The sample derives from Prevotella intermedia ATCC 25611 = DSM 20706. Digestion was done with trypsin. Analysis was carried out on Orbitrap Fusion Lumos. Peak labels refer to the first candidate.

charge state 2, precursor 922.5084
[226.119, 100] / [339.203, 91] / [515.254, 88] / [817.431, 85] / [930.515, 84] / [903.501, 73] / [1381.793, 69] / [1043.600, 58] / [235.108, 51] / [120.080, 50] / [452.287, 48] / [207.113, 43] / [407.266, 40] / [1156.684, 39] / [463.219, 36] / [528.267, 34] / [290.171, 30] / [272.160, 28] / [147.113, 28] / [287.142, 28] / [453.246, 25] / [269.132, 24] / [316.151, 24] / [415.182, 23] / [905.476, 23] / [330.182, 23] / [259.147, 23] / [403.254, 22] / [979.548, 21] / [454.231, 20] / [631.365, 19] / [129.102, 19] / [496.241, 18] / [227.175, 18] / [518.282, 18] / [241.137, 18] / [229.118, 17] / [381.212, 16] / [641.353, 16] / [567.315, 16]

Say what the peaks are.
[(120.080, "immonium F"), (129.102, "y1-H2O"), (147.113, "y1"), (207.113, "a2"), (226.119, "int. PQ"), (227.175, "int. LI"), (229.118, "int. LD"), (235.108, "b2"), (272.160, "y2-H2O"), (290.171, "y2"), (316.151, "int. SLD"), (330.182, "b3-H2O"), (339.203, "int. PQL"), (403.254, "y3"), (415.182, "int. GEID"), (452.287, "int. PQLI"), (454.231, "int. LDPQ"), (463.219, "b4"), (518.282, "y4"), (631.365, "y5"), (817.431, "y7"), (930.515, "y8"), (1043.600, "y9"), (1156.684, "y10"), (1381.793, "y12")]

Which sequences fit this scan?
FSLDPQLIIGEIDIE(me)K (prob. 90%)